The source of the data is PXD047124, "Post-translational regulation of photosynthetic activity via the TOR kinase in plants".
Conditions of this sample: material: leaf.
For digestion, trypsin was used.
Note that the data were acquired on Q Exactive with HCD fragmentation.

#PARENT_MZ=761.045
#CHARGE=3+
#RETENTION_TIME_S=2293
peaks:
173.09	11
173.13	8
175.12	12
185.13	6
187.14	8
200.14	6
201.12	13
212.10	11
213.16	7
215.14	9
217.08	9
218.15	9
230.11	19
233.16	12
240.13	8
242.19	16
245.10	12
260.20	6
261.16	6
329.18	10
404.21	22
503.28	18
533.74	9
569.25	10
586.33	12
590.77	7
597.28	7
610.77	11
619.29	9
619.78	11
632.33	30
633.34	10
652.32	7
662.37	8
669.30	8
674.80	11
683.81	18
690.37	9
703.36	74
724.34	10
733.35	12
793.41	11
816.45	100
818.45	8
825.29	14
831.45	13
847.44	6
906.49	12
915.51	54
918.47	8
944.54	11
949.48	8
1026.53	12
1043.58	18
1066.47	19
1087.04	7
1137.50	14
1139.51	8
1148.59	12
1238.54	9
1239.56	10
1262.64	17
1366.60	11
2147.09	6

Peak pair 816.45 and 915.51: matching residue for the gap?
Spacing 99.06 -> valine (V), residue mass 99.07.

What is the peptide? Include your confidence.
KLPM[Oxidation]FGC[Carbamidomethyl]TDATQVLAEVGEAK (95%) / KLP[Oxidation]MFGC[Carbamidomethyl]TDATQVLAEVGEAK (5%)
The fragments leave the site open.

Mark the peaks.
  173.09 int. AT
  185.13 int. LA
  200.14 y_2-H2O
  201.12 y_2-NH3
  212.10 int. TQ-H2O
  213.16 int. VL
  217.08 int. TD
  218.15 y_2
  230.11 int. TQ
  242.19 b_2
  245.10 int. PM[Oxidation]
  329.18 y_3-H2O
  404.21 y_4
  503.28 y_5
  533.74 b_9++
  569.25 b_10++
  610.77 b_11-H2O++
  619.78 b_11++
  632.33 y_6
  633.34 b_5
  662.37 a_6
  674.80 b_12-H2O++
  683.81 b_12++
  690.37 b_6
  703.36 y_7
  724.34 b_13-H2O++
  733.35 b_13++
  816.45 y_8
  915.51 y_9
  1026.53 y_10-NH3
  1043.58 y_10
  1066.47 b_9
  1137.50 b_10
  1238.54 b_11
  1239.56 b_11 13C
  1366.60 b_12

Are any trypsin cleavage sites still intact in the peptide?
Number missed: 1, directly after K1.